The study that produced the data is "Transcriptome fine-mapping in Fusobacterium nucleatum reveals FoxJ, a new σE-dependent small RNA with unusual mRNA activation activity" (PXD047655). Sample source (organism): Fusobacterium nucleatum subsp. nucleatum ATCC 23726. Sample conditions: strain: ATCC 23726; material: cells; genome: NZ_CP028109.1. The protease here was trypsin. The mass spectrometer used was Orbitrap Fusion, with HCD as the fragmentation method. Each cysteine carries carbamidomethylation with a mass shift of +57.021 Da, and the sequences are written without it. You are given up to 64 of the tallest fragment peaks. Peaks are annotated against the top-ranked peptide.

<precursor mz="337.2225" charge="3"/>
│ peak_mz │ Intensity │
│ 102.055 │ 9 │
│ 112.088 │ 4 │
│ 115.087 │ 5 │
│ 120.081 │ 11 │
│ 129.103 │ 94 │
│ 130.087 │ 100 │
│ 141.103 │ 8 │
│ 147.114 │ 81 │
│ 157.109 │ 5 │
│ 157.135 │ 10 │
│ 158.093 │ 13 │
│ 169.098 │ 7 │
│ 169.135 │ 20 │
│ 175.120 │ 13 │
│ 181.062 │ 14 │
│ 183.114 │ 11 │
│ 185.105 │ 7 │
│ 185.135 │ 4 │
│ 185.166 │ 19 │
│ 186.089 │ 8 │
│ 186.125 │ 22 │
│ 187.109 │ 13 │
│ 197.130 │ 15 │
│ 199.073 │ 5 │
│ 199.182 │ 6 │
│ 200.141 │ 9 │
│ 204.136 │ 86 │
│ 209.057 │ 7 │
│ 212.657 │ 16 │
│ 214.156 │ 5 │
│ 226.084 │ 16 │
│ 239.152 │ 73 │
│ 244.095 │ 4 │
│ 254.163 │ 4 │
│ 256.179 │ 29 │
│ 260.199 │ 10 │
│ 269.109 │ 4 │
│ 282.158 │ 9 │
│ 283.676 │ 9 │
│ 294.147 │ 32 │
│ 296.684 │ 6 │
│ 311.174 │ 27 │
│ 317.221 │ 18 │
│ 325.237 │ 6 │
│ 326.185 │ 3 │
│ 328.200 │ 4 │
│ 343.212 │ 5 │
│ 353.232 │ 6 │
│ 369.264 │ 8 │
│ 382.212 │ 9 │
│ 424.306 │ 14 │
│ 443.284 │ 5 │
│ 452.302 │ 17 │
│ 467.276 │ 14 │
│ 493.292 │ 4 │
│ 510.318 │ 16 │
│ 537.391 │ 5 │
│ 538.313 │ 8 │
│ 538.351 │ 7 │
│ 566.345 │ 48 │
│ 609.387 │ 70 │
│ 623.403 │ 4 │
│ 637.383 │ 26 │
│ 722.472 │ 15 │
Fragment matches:
147.114	y1 +K
260.199	y2 +I
369.264	b3 +IVR
185.135	b3^2
129.103	y1-H2O
130.087	y1-NH3
185.166	a2
112.088	immonium R-NH3
Leading candidate: IVRPVNAIK
Confidence: 85%
Alternatives: none close
Monoisotopic mass: 1008.6444 Da; Precursor error: +1.3 ppm; Matched intensity: 28%; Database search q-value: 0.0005; Protein match: Pyruvate synthase (nifJ, D5RD18); Residues: 650-658; Protein's organism: Fusobacterium nucleatum; Precursor neutral mass: 1008.646 Da; Order not fixed by the main ion series: I1-R3, P4-A7